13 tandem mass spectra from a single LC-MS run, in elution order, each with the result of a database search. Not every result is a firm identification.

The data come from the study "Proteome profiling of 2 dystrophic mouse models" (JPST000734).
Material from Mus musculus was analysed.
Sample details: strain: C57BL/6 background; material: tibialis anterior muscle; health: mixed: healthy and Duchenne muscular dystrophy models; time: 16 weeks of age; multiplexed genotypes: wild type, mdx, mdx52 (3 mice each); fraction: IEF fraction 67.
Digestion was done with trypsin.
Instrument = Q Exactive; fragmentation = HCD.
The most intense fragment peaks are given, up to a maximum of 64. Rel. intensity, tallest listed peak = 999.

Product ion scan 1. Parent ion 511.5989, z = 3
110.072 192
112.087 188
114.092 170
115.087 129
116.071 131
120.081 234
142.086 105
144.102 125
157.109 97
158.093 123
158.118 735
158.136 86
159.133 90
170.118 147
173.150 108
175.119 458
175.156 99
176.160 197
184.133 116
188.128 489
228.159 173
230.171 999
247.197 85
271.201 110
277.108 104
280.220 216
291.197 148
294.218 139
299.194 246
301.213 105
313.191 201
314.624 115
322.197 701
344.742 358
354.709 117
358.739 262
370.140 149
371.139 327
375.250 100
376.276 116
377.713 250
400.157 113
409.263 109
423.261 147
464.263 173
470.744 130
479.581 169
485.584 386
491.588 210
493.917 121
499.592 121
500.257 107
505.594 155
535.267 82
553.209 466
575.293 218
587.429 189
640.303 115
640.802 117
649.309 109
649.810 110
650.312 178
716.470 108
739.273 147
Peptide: [+229.1629]-K[+229.1629]EEGEAFAR, carrying a calcium ion in place of two protons (+37.947 Da) at an undetermined site (highly likely, 90%)
Source protein: Ras-related protein Rab-2A (Rab2a, P53994)
Assignments: immonium R-NH3 = 112.087, immonium F = 120.081, y1-H2O+ = 157.109, y1-NH3+ = 158.093, y1+ = 175.119, whole tag = 230.171, b1++ = 294.218, b2++ = 358.739, y7-H2O++ = 400.157, y4+ = 464.263, b4++ = 470.744, precursor-H2O+++ = 505.594, b5++ = 535.267, y5-H2O+ = 575.293, b1+ = 587.429, b2+ = 716.470

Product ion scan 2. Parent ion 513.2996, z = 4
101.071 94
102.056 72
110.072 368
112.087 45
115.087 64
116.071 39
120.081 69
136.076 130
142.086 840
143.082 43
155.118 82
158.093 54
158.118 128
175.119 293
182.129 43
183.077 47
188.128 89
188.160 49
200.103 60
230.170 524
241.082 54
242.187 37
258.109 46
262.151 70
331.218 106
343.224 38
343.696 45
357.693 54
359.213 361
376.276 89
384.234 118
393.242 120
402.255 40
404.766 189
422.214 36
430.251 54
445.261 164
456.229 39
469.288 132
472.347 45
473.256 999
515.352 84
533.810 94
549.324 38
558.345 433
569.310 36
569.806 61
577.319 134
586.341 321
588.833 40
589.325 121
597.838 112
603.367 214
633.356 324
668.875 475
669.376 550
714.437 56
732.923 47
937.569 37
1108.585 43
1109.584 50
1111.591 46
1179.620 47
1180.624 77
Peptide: ENLK[+229.1629]AAQEEYIK[+229.1629]R (almost certain, 99%)
Assignments: immonium Q = 101.071, a1+ = 102.056, immonium R-NH3 = 112.087, immonium Y = 136.076, y1-NH3+ = 158.093, y1+ = 175.119, whole tag = 230.170, b5-H2O++ = 384.234, b5++ = 393.242, y4++ = 404.766, y5++ = 469.288, y2-NH3+ = 515.352, y6++ = 533.810, y7-H2O++ = 588.833, y7-NH3++ = 589.325, y7++ = 597.838, y8++ = 633.356, y9++ = 668.875, y9++ isotope = 669.376, b4+ = 714.437, y5+ = 937.569

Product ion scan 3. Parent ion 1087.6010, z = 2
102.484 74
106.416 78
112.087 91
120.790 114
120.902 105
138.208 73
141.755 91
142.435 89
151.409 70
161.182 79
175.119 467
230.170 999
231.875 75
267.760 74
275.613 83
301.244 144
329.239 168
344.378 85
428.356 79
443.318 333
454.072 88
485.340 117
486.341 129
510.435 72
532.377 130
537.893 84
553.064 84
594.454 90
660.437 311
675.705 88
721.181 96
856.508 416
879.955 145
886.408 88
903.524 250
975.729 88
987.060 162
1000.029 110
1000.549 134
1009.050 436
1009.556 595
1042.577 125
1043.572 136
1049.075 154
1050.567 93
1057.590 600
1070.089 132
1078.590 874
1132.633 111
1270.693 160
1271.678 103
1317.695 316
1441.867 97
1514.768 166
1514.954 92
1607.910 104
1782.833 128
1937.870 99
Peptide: [+229.1629]-VRELEGEVENEQK[+229.1629]R picked at isotope +1 (more likely than not, 65%)
Assignments: immonium R-NH3 = 112.087, y1+ = 175.119, whole tag = 230.170, a1+ = 301.244, b1+ = 329.239, b2+ = 485.340, y2+ = 532.377, y3+ = 660.437, b5+ = 856.508, y5+ = 903.524, b7+ = 1042.577, b7+ isotope = 1043.572, precursor-NH3++ = 1078.590, b9+ = 1270.693, y9+ = 1317.695

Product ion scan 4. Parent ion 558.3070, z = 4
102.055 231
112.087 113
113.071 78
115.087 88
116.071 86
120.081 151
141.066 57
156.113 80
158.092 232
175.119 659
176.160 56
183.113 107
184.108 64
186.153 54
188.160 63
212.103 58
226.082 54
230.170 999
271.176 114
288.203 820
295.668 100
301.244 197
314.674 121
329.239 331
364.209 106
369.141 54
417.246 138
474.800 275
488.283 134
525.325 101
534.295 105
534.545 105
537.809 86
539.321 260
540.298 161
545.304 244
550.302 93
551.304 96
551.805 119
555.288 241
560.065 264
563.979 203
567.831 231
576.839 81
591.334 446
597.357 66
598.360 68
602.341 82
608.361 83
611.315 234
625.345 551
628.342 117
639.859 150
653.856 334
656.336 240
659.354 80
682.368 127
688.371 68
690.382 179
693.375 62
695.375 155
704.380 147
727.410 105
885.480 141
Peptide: [+229.1629]-VFDK[+229.1629]ESNGTVM[+15.9949]GAELR picked at isotope +3 (highly likely, 90%)
Source protein: Myosin light chain 4 (Myl4, P09541)
Assignments: immonium E = 102.055, immonium R-NH3 = 112.087, immonium F = 120.081, y1-NH3+ = 158.092, y1+ = 175.119, whole tag = 230.170, y2-NH3+ = 271.176, y2+ = 288.203, a1+ = 301.244, b1+ = 329.239, y3+ = 417.246, b4++ = 474.800, y4+ = 488.283, b5++ = 539.321, y5+ = 545.304, b3+ = 591.334, y6-CH4SO+ = 628.342, b7++ = 639.859, y7-CH4SO+ = 727.410, y9-CH4SO+ = 885.480

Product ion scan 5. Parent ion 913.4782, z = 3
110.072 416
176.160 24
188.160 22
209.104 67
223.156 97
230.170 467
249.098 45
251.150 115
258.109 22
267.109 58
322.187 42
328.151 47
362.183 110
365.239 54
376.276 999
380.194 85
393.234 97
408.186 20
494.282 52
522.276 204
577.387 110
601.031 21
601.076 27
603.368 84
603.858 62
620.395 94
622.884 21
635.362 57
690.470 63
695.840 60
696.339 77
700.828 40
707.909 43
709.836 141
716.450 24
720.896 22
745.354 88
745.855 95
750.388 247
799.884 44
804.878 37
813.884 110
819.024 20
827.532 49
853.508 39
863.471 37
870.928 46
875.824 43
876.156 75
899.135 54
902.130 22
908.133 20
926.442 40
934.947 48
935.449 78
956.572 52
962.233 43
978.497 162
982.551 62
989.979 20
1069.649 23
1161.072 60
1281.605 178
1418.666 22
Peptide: [+229.1629]-YEIDLDTSDHAHLEHISR[+0.9840]K[+229.1629] (highly likely, 90%)
Source protein: ATP-dependent 6-phosphofructokinase, muscle type (Pfkm, P47857)
Assignments: immonium H = 110.072, HA internal = 209.104, HL-CO internal = 223.156, whole tag = 230.170, EH-H2O internal = 249.098, HL internal = 251.150, EH internal = 267.109, AHL internal = 322.187, HLE-H2O internal = 362.183, a1+ = 365.239, y1+ = 376.276, HLE internal = 380.194, b1+ = 393.234, a2+ = 494.282, b2+ = 522.276, y3-NH3+ = 603.368, y3+ = 620.395, b3+ = 635.362, b10-H2O++ = 700.828, b10++ = 709.836, y4-NH3+ = 716.450, y10-NH3++ = 720.896, b11++ = 745.354, b11++ isotope = 745.855, b4+ = 750.388, b12-H2O++ = 804.878, b12++ = 813.884, y5-NH3+ = 853.508, b5+ = 863.471, b14++ = 934.947, b14++ isotope = 935.449, b6+ = 978.497, y6-NH3+ = 982.551, b9+ = 1281.605, b10+ = 1418.666

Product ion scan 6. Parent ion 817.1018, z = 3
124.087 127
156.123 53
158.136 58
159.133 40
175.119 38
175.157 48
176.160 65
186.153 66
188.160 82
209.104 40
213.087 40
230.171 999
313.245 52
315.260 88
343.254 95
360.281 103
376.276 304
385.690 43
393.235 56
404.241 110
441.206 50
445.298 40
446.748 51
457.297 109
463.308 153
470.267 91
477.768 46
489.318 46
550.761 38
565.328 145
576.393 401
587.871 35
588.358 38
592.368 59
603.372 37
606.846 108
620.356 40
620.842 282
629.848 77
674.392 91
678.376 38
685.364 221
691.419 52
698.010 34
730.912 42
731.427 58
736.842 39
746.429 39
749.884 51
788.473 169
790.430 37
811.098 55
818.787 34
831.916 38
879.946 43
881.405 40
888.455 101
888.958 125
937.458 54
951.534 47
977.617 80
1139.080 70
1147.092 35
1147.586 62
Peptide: unidentified

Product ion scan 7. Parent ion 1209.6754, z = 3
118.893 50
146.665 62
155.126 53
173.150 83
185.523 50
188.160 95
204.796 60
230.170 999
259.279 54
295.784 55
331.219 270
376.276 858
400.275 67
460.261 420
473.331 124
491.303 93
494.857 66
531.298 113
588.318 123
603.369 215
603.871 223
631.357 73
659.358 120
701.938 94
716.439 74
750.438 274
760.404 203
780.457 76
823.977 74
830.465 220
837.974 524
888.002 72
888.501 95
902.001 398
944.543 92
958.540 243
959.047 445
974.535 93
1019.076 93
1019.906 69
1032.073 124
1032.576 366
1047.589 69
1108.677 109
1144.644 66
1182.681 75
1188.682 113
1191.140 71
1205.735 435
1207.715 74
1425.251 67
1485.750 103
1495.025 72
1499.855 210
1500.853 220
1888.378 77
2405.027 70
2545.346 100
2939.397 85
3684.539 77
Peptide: [+229.1629]-TEAGATLTVK[+229.1629]EDQIFPM[+15.9949]NPPK[+229.1629]YDK[+229.1629] picked at isotope +1 (more likely than not, 80%) or [+229.1629]-TEAGATLTVK[+229.1629]EDQIFP[+15.9949]MNPPK[+229.1629]YDK[+229.1629] picked at isotope +1 (less likely, 15%)
Localization is not certain.
Source protein: Myosin-2 (Myh2, G3UW82)
Assignments (best match): whole tag = 230.170, b1+ = 331.219, y1+ = 376.276, b2+ = 460.261, y2+ = 491.303, b3+ = 531.298, b4+ = 588.318, y6++ = 603.369, y6++ isotope = 603.871, b5+ = 659.358, b6+ = 760.404, b11++ = 780.457, PPK[+229.1629]YD internal = 830.465, b12++ = 837.974, b13++ = 902.001, b14++ = 958.540, b14++ isotope = 959.047, b8+ = 974.535, b15++ = 1032.073, y21+++ = 1032.576, y5+ = 1108.677, y6+ = 1205.735, y9-CH4SO+ = 1499.855, y9-CH4SO+ isotope = 1500.853

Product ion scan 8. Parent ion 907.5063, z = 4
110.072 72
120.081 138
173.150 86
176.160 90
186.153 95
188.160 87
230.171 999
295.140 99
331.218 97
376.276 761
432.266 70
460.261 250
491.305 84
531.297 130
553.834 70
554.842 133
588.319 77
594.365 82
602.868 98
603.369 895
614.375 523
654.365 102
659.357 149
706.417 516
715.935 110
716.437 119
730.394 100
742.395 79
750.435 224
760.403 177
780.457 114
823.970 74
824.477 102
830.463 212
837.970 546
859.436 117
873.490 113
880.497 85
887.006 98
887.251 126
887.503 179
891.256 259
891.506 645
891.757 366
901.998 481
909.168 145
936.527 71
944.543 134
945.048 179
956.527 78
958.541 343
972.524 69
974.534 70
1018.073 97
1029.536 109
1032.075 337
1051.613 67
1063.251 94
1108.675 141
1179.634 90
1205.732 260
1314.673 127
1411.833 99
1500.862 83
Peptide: [+229.1629]-TEAGATLTVK[+229.1629]EDQIFPM[+15.9949]NPPK[+229.1629]YDK[+229.1629] picked at isotope +1 (highly likely, 85%) or [+229.1629]-TEAGATLTVK[+229.1629]EDQIFP[+15.9949]MNPPK[+229.1629]YDK[+229.1629] picked at isotope +1 (less likely, 10%)
Localization is not certain.
Source protein: Myosin-2 (Myh2, G3UW82)
Assignments (best match): immonium F = 120.081, whole tag = 230.171, b1+ = 331.218, y1+ = 376.276, a2+ = 432.266, b2+ = 460.261, y2+ = 491.305, b3+ = 531.297, y5++ = 554.842, b4+ = 588.319, y6-H2O++ = 594.365, y6++ = 603.369, y3+ = 654.365, b5+ = 659.357, b10++ = 715.935, b10++ isotope = 716.437, K[+229.1629]EDQ internal = 730.394, b6-H2O+ = 742.395, b6+ = 760.403, b11++ = 780.457, PPK[+229.1629]YD internal = 830.463, b12++ = 837.970, b7+ = 873.490, precursor-CH4SO++++ = 891.256, precursor-CH4SO++++ isotope = 891.506, precursor-CH4SO++++ 2nd isotope = 891.757, b13++ = 901.998, b8-H2O+ = 956.527, b14++ = 958.541, b8+ = 974.534, b15++ = 1032.075, y5+ = 1108.675, y6+ = 1205.732

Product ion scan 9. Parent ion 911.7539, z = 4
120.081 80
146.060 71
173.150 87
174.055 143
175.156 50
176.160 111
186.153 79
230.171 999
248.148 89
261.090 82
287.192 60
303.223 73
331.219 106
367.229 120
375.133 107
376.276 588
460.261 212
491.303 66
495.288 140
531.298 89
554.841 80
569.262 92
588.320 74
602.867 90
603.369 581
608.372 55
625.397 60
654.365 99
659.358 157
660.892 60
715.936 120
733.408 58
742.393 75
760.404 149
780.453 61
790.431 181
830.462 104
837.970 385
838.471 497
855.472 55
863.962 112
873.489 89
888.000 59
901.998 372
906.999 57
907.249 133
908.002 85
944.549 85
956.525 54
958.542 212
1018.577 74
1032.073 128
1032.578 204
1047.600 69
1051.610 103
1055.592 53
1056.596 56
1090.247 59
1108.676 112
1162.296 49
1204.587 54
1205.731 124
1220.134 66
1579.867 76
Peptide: [+229.1629]-TESGATLTVK[+229.1629]EDQVFP[+15.9949]M[+15.9949]NPPK[+229.1629]YDK[+229.1629] (about even, 40%)
Assignments: immonium F = 120.081, whole tag = 230.171, a1+ = 303.223, b1+ = 331.219, P[+15.9949]M[+15.9949]N internal = 375.133, y1+ = 376.276, b2+ = 460.261, y2+ = 491.303, y5++ = 554.841, y6++ = 603.369, y3+ = 654.365, PK[+229.1629]YD internal = 733.408, y9++ = 790.431, PPK[+229.1629]YD internal = 830.462, y10++ = 863.962, precursor-H2O++++ = 907.249, b23+++ = 1090.247, y5+ = 1108.676, y6+ = 1205.731, b18++ = 1220.134, y9+ = 1579.867

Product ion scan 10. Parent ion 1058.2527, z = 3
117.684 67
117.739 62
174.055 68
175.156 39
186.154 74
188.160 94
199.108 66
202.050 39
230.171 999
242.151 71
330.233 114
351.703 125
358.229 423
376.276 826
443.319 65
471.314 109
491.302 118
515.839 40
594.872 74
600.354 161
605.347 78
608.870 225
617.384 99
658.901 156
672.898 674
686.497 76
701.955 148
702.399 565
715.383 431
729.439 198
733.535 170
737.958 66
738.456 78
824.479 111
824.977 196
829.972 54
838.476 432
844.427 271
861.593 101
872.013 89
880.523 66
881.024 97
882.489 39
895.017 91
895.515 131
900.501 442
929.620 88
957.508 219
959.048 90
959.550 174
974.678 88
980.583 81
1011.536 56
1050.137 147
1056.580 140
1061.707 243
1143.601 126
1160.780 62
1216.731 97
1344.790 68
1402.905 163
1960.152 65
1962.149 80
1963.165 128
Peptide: [+229.1629]-VK[+229.1629]SGVTGEQIW[+31.9898]LQINEPTPNDK[+229.1629] (highly likely, 90%)
Source protein: Myomesin-1 (Myom1, Q62234)
Assignments: PT internal = 199.108, whole tag = 230.171, QI internal = 242.151, y4++ = 351.703, y1+ = 376.276, y2+ = 491.302, b6++ = 515.839, b8-NH3++ = 600.354, y3+ = 605.347, b8++ = 608.870, b9++ = 672.898, b2+ = 686.497, y4+ = 702.399, b10++ = 729.439, b11++ = 838.476, y6-H2O+ = 882.489, b12++ = 895.017, b12++ isotope = 895.515, y6+ = 900.501, b5+ = 929.620, b13++ = 959.048, b13++ isotope = 959.550, y7-H2O+ = 1011.536, b8+ = 1216.731, b9+ = 1344.790

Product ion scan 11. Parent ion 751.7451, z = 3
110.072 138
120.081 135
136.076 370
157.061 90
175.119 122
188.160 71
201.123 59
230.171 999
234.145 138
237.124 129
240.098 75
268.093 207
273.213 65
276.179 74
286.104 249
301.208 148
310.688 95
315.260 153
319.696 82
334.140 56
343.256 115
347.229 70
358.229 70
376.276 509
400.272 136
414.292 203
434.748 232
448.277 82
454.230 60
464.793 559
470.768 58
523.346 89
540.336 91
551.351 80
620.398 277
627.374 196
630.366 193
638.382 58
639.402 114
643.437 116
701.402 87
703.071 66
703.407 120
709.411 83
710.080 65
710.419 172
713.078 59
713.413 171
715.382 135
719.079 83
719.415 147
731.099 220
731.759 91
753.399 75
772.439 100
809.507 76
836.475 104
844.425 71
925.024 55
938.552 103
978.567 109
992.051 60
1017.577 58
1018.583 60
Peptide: [+229.1629]-ALHSFTAETSEDLPFK[+229.1629] picked at isotope +2 (more likely than not, 65%)
Assignments: immonium H = 110.072, immonium F = 120.081, whole tag = 230.171, a1+ = 273.213, b3++ = 276.179, b1+ = 301.208, b4-H2O++ = 310.688, b4++ = 319.696, y1+ = 376.276, b2+ = 414.292, b6-H2O++ = 434.748, y2+ = 523.346, b3+ = 551.351, y3+ = 620.398, b4+ = 638.382

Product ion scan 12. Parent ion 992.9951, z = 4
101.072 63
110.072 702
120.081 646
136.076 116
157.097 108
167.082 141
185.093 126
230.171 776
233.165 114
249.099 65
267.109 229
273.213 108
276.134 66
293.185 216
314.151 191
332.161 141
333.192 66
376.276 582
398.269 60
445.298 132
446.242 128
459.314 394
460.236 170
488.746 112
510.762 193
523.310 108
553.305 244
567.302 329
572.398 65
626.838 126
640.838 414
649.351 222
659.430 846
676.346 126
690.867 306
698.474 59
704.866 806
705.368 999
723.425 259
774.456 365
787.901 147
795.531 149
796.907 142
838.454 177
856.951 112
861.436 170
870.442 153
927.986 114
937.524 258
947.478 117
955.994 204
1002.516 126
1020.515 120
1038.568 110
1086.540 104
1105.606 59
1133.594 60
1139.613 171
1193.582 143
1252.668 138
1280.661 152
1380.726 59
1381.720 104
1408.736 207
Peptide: [+229.1629]-FRC[+57.0215]PETLFQPSFIGMESAGIHETTYN[+0.9840]SIM[+15.9949]K[+229.1629] picked at isotope +2 (highly likely, 90%)
Assignments: immonium Q = 101.072, immonium H = 110.072, immonium F = 120.081, immonium Y = 136.076, PS-CO internal = 157.097, PS-H2O internal = 167.082, PS internal = 185.093, whole tag = 230.171, HE-H2O internal = 249.099, HE internal = 267.109, FQ internal = 276.134, PSF-H2O internal = 314.151, PSF internal = 332.161, y1+ = 376.276, y2-CH4SO+ = 459.314, b5++ = 460.236, b6++ = 510.762, y2+ = 523.310, b7++ = 567.302, y3-CH4SO+ = 572.398, b8++ = 640.838, y4-CH4SO+ = 659.430, b3-NH3+ = 676.346, b9++ = 704.866, b9++ isotope = 705.368, y4+ = 723.425, y5-CH4SO+ = 774.456, b11-H2O++ = 787.901, b11++ = 796.907, y5+ = 838.454, b12-H2O++ = 861.436, b12++ = 870.442, y6-CH4SO+ = 937.524, b6+ = 1020.515, y7-CH4SO+ = 1038.568, a7+ = 1105.606, b7+ = 1133.594, y8-CH4SO+ = 1139.613, a8+ = 1252.668, b8+ = 1280.661, a9+ = 1380.726, a9+ isotope = 1381.720, b9+ = 1408.736

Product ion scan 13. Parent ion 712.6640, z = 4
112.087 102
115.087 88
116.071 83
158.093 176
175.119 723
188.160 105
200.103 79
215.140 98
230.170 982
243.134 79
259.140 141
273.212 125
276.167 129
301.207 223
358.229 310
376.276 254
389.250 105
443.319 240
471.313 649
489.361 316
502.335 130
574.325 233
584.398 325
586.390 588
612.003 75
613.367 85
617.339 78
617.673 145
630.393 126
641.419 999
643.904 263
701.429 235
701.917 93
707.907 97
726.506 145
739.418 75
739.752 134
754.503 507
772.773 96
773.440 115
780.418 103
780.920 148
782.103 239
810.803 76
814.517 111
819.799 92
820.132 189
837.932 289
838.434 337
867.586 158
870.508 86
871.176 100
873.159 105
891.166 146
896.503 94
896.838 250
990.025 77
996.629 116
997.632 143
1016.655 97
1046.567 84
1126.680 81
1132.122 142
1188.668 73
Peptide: [+229.1629]-AGLLGLLEEMRDEK[+229.1629]LVTLMTR picked at isotope +1 (almost certain, 99%)
Source protein: Myosin, heavy polypeptide 13, skeletal muscle (Myh13, B1AR69)
Assignments: immonium R-NH3 = 112.087, y1-NH3+ = 158.093, y1+ = 175.119, TL internal = 215.140, whole tag = 230.170, LE internal = 243.134, y2-NH3+ = 259.140, a1+ = 273.212, y2+ = 276.167, b1+ = 301.207, b2+ = 358.229, a3+ = 443.319, b3+ = 471.313, b4+ = 584.398, y13+++ = 617.673, b5+ = 641.419, precursor-H2O++++ = 707.907, a6+ = 726.506, b6+ = 754.503, b7+ = 867.586, b8+ = 996.629, b8+ isotope = 997.632, y17++ = 1132.122, y18++ = 1188.668